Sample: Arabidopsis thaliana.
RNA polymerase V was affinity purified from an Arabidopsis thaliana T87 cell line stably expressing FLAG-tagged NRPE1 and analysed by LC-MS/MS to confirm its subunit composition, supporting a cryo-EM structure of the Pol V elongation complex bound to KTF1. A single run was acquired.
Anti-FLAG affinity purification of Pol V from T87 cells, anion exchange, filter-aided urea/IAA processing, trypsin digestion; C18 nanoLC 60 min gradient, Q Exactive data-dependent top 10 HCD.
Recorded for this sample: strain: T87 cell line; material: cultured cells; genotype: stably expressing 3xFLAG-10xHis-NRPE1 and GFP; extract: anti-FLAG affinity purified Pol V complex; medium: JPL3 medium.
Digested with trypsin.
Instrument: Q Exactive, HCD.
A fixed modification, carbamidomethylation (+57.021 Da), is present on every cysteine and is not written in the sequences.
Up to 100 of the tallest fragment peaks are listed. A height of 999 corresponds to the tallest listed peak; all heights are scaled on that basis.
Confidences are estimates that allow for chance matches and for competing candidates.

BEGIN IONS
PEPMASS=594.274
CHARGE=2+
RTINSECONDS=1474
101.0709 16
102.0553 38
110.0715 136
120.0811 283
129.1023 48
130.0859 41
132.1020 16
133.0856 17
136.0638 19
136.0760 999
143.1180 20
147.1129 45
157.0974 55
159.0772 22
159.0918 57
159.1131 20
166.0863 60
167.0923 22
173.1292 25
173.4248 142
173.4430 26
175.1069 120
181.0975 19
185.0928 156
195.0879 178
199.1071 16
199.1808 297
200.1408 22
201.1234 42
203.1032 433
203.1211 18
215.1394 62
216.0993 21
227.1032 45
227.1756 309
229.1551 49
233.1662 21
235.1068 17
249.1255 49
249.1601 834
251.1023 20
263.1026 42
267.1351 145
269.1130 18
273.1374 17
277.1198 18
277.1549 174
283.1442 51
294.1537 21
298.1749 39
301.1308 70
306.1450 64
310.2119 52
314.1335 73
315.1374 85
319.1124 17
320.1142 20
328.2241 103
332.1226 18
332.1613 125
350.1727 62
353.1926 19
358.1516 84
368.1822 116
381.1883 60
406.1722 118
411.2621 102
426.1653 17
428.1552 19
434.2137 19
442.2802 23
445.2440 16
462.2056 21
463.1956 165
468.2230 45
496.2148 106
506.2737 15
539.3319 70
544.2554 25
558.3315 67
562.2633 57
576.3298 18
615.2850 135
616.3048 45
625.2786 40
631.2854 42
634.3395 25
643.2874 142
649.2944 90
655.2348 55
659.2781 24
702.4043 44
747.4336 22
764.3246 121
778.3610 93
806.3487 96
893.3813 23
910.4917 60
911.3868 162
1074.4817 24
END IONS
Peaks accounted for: 110.0715 imm. H, 120.0811 imm. F, 136.0760 imm. Y, 249.1601 a2, 251.1023 y2-H2O, 269.1130 y2, 277.1549 b2, 294.1537 internal VGH, 358.1516 internal GHY, 381.1883 internal SVGH, 406.1722 y3, 426.1653 internal YFD, 463.1956 y4, 544.2554 y5-H2O, 562.2633 y5, 631.2854 y6-H2O, 649.2944 y6, 764.3246 y7, 893.3813 y8-H2O, 911.3868 y8
Best match: LYFDSVGHYS [very high, 98%]
PTMs: none
Molecular formula: C56H74N12O17
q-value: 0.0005
Cleavage: one end was not made by the enzyme
Order not shown by the fragments: L1-Y2, Y9-S10